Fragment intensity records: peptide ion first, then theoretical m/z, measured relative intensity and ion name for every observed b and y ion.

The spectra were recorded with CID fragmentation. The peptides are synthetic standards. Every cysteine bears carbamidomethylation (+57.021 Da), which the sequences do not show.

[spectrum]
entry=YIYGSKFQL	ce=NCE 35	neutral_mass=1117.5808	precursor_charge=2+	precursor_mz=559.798
│ Product m/z │ relative abundance │ ion │
│ 277.155 │ 0.33 │ b2 │
│ 407.229 │ 0.01 │ y3 │
│ 421.724 │ 0.07 │ y7++ │
│ 440.218 │ 0.07 │ b3 │
│ 494.250 │ 0.17 │ b8++ │
│ 497.239 │ 0.02 │ b4 │
│ 535.324 │ 0.03 │ y4 │
│ 584.271 │ 0.02 │ b5 │
│ 622.356 │ 0.05 │ y5 │
│ 679.377 │ 0.20 │ y6 │
│ 712.366 │ 0.03 │ b6 │
│ 842.441 │ 1.00 │ y7 │
│ 859.435 │ 0.02 │ b7 │
│ 987.493 │ 0.05 │ b8 │

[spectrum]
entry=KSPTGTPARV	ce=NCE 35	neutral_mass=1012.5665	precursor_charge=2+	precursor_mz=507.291
│ Product m/z │ relative abundance │ ion │
│ 216.134 │ 0.14 │ b2 │
│ 272.166 │ 0.02 │ y5++ │
│ 274.187 │ 0.02 │ y2 │
│ 286.656 │ 0.04 │ b6++ │
│ 300.677 │ 0.02 │ y6++ │
│ 313.187 │ 0.02 │ b3 │
│ 345.224 │ 0.01 │ y3 │
│ 351.201 │ 0.02 │ y7++ │
│ 399.727 │ 0.95 │ y8++ │
│ 414.235 │ 0.09 │ b4 │
│ 442.277 │ 0.25 │ y4 │
│ 443.243 │ 0.59 │ y9++ │
│ 448.751 │ 0.20 │ b9++ │
│ 471.256 │ 0.09 │ b5 │
│ 543.325 │ 0.08 │ y5 │
│ 572.304 │ 0.06 │ b6 │
│ 600.346 │ 0.26 │ y6 │
│ 669.357 │ 0.03 │ b7 │
│ 701.394 │ 0.29 │ y7 │
│ 798.447 │ 1.00 │ y8 │
│ 885.479 │ 0.52 │ y9 │
│ 896.495 │ 0.01 │ b9 │

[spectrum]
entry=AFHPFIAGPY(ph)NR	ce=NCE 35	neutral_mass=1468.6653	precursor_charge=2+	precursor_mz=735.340
│ Product m/z │ relative abundance │ ion │
│ 289.162 │ 0.01 │ y2 │
│ 356.172 │ 0.30 │ b3 │
│ 357.192 │ 0.07 │ b6++ │
│ 379.155 │ 0.02 │ y6++ │
│ 392.711 │ 0.02 │ b7++ │
│ 421.221 │ 0.01 │ b8++ │
│ 435.697 │ 0.02 │ y7++ │
│ 453.224 │ 0.02 │ b4 │
│ 509.231 │ 0.02 │ y8++ │
│ 532.192 │ 0.02 │ y3 │
│ 557.758 │ 0.10 │ y9++ │
│ 591.263 │ 0.03 │ b10++ │
│ 600.293 │ 0.08 │ b5 │
│ 626.287 │ 0.32 │ y10++ │
│ 629.244 │ 0.10 │ y4 │
│ 686.266 │ 0.64 │ y5 │
│ 699.821 │ 0.09 │ y11++ │
│ 713.377 │ 0.44 │ b6 │
│ 757.303 │ 0.31 │ y6 │
│ 784.414 │ 0.27 │ b7 │
│ 841.436 │ 0.06 │ b8 │
│ 870.387 │ 0.12 │ y7 │
│ 938.488 │ 0.02 │ b9 │
│ 1017.455 │ 0.17 │ y8 │
│ 1114.508 │ 1.00 │ y9 │
│ 1181.518 │ 0.01 │ b10 │
│ 1251.567 │ 0.01 │ y10 │
│ 1295.561 │ 0.03 │ b11 │

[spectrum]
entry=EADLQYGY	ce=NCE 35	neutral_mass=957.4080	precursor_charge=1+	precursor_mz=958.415
│ Product m/z │ relative abundance │ ion │
│ 316.114 │ 0.05 │ b3 │
│ 402.166 │ 0.04 │ y3 │
│ 429.198 │ 0.07 │ b4 │
│ 530.225 │ 0.21 │ y4 │
│ 557.257 │ 0.46 │ b5 │
│ 643.309 │ 0.06 │ y5 │
│ 720.320 │ 1.00 │ b6 │
│ 758.336 │ 0.04 │ y6 │
│ 777.341 │ 0.47 │ b7 │

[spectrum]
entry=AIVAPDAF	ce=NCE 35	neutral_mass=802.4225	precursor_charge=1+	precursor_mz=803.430
│ Product m/z │ relative abundance │ ion │
│ 284.197 │ 0.13 │ b3 │
│ 355.234 │ 0.10 │ b4 │
│ 449.203 │ 1.00 │ y4 │
│ 452.287 │ 0.01 │ b5 │
│ 520.240 │ 0.46 │ y5 │
│ 567.314 │ 0.05 │ b6 │
│ 619.309 │ 0.14 │ y6 │
│ 638.351 │ 0.54 │ b7 │

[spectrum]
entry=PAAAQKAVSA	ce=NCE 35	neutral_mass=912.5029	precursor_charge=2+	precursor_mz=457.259
│ Product m/z │ relative abundance │ ion │
│ 169.097 │ 0.43 │ b2 │
│ 177.087 │ 0.50 │ y2 │
│ 240.134 │ 0.40 │ b3 │
│ 276.155 │ 0.04 │ y3 │
│ 284.166 │ 0.02 │ b6++ │
│ 302.177 │ 0.02 │ y6++ │
│ 311.171 │ 0.28 │ b4 │
│ 319.685 │ 0.09 │ b7++ │
│ 347.193 │ 0.08 │ y4 │
│ 369.219 │ 0.47 │ b8++ │
│ 373.214 │ 0.05 │ y8++ │
│ 408.732 │ 0.05 │ y9++ │
│ 412.735 │ 0.70 │ b9++ │
│ 439.230 │ 0.56 │ b5 │
│ 475.287 │ 0.26 │ y5 │
│ 567.325 │ 0.23 │ b6 │
│ 603.346 │ 0.28 │ y6 │
│ 638.362 │ 0.20 │ b7 │
│ 674.383 │ 0.33 │ y7 │
│ 737.430 │ 0.98 │ b8 │
│ 745.420 │ 1.00 │ y8 │
│ 816.457 │ 0.28 │ y9 │
│ 824.462 │ 0.03 │ b9 │

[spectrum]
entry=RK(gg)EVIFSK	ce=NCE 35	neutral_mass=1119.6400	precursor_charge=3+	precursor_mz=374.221
│ Product m/z │ relative abundance │ ion │
│ 147.113 │ 0.06 │ y1 │
│ 191.110 │ 0.04 │ y3++ │
│ 200.127 │ 0.06 │ b2++ │
│ 234.145 │ 0.16 │ y2 │
│ 247.652 │ 0.33 │ y4++ │
│ 264.648 │ 0.25 │ b3++ │
│ 297.186 │ 0.17 │ y5++ │
│ 314.182 │ 0.77 │ b4++ │
│ 361.708 │ 0.20 │ y6++ │
│ 381.213 │ 0.93 │ y3 │
│ 399.246 │ 0.06 │ b2 │
│ 444.259 │ 0.10 │ b6++ │
│ 487.775 │ 0.03 │ b7++ │
│ 494.297 │ 1.00 │ y4 │
│ 528.289 │ 0.25 │ b3 │
│ 593.366 │ 0.22 │ y5 │
│ 627.357 │ 0.28 │ b4 │
│ 722.408 │ 0.02 │ y6 │
│ 740.441 │ 0.03 │ b5 │

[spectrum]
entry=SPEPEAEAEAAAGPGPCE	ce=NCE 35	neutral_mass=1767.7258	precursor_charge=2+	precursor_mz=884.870
│ Product m/z │ relative abundance │ ion │
│ 308.091 │ 0.02 │ y2 │
│ 405.144 │ 0.06 │ y3 │
│ 462.165 │ 0.02 │ y4 │
│ 540.230 │ 0.02 │ b5 │
│ 559.218 │ 0.31 │ y5 │
│ 611.267 │ 0.02 │ b6 │
│ 616.240 │ 0.98 │ y6 │
│ 687.277 │ 0.44 │ y7 │
│ 740.310 │ 0.09 │ b7 │
│ 758.314 │ 0.23 │ y8 │
│ 811.347 │ 0.30 │ b8 │
│ 829.351 │ 0.16 │ y9 │
│ 940.389 │ 0.17 │ b9 │
│ 958.393 │ 0.08 │ y10 │
│ 1011.427 │ 0.24 │ b10 │
│ 1029.431 │ 0.09 │ y11 │
│ 1082.464 │ 0.48 │ b11 │
│ 1153.501 │ 1.00 │ b12 │
│ 1158.473 │ 0.03 │ y12 │
│ 1210.522 │ 0.28 │ b13 │
│ 1229.510 │ 0.02 │ y13 │
│ 1364.596 │ 0.04 │ b15 │
│ 1455.606 │ 0.02 │ y15 │

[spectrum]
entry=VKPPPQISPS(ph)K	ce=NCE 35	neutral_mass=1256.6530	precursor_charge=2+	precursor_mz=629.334
│ Product m/z │ relative abundance │ ion │
│ 228.171 │ 0.19 │ b2 │
│ 325.223 │ 0.01 │ b3 │
│ 411.164 │ 0.03 │ y3 │
│ 418.699 │ 0.01 │ y7++ │
│ 467.226 │ 1.00 │ y8++ │
│ 472.782 │ 0.02 │ b9++ │
│ 498.196 │ 0.04 │ y4 │
│ 515.752 │ 0.46 │ y9++ │
│ 556.281 │ 0.01 │ b10++ │
│ 579.800 │ 0.56 │ y10++ │
│ 611.280 │ 0.14 │ y5 │
│ 647.388 │ 0.02 │ b6 │
│ 760.472 │ 0.03 │ b7 │
│ 836.391 │ 0.02 │ y7 │
│ 847.504 │ 0.05 │ b8 │
│ 933.444 │ 0.17 │ y8 │
│ 1030.497 │ 0.61 │ y9 │
│ 1111.555 │ 0.01 │ b10 │

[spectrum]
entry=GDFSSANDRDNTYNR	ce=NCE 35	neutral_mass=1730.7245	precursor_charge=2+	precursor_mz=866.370
│ Product m/z │ relative abundance │ ion │
│ 452.225 │ 0.01 │ y3 │
│ 469.726 │ 0.10 │ y7++ │
│ 553.273 │ 0.01 │ y4 │
│ 619.779 │ 0.01 │ y10++ │
│ 663.295 │ 0.02 │ y11++ │
│ 667.316 │ 0.17 │ y5 │
│ 706.811 │ 0.02 │ y12++ │
│ 780.345 │ 1.00 │ y13++ │
│ 782.343 │ 0.04 │ y6 │
│ 794.295 │ 0.02 │ b8 │
│ 938.444 │ 0.04 │ y7 │
│ 950.396 │ 0.01 │ b9 │
│ 1065.423 │ 0.12 │ b10 │
│ 1179.466 │ 0.01 │ b11 │
│ 1443.577 │ 0.01 │ b13 │
│ 1557.620 │ 0.02 │ b14 │

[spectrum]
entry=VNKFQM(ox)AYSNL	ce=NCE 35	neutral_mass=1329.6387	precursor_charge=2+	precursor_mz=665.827
│ Product m/z │ relative abundance │ ion │
│ 214.119 │ 0.03 │ b2 │
│ 246.145 │ 0.07 │ y2 │
│ 333.177 │ 0.26 │ y3 │
│ 342.214 │ 0.06 │ b3 │
│ 382.692 │ 0.02 │ b6++ │
│ 418.210 │ 0.03 │ b7++ │
│ 489.282 │ 0.10 │ b4 │
│ 496.240 │ 0.17 │ y4 │
│ 499.742 │ 0.04 │ b8++ │
│ 543.258 │ 0.13 │ b9++ │
│ 559.271 │ 0.19 │ y9++ │
│ 567.277 │ 0.14 │ y5 │
│ 600.279 │ 0.91 │ b10++ │
│ 616.292 │ 0.10 │ y10++ │
│ 617.341 │ 0.34 │ b5 │
│ 714.313 │ 0.21 │ y6 │
│ 764.376 │ 0.27 │ b6 │
│ 835.413 │ 0.29 │ b7 │
│ 842.371 │ 0.09 │ y7 │
│ 989.440 │ 0.14 │ y8 │
│ 998.476 │ 1.00 │ b8 │
│ 1085.508 │ 0.31 │ b9 │
│ 1117.535 │ 0.14 │ y9 │
│ 1199.551 │ 0.08 │ b10 │

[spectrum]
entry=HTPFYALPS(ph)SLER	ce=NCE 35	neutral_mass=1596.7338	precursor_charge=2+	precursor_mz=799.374
│ Product m/z │ relative abundance │ ion │
│ 239.114 │ 0.34 │ b2 │
│ 336.167 │ 0.02 │ b3 │
│ 359.171 │ 0.02 │ b6++ │
│ 384.668 │ 0.03 │ y6++ │
│ 415.713 │ 0.03 │ b7++ │
│ 417.246 │ 0.03 │ y3 │
│ 441.210 │ 0.09 │ y7++ │
│ 464.240 │ 0.04 │ b8++ │
│ 476.729 │ 0.09 │ y8++ │
│ 483.235 │ 0.07 │ b4 │
│ 504.278 │ 0.22 │ y4 │
│ 558.260 │ 0.04 │ y9++ │
│ 591.255 │ 0.12 │ b10++ │
│ 631.794 │ 0.21 │ y10++ │
│ 646.298 │ 0.09 │ b5 │
│ 671.276 │ 0.67 │ y5 │
│ 680.321 │ 0.08 │ y11++ │
│ 712.318 │ 0.28 │ b12++ │
│ 717.336 │ 0.22 │ b6 │
│ 730.845 │ 0.22 │ y12++ │
│ 768.329 │ 0.80 │ y6 │
│ 830.420 │ 0.52 │ b7 │
│ 881.413 │ 0.08 │ y7 │
│ 927.472 │ 0.01 │ b8 │
│ 952.450 │ 0.24 │ y8 │
│ 1115.513 │ 0.11 │ y9 │
│ 1262.582 │ 0.68 │ y10 │
│ 1294.587 │ 0.05 │ b11 │
│ 1359.634 │ 1.00 │ y11 │
│ 1423.629 │ 0.95 │ b12 │
│ 1460.682 │ 0.02 │ y12 │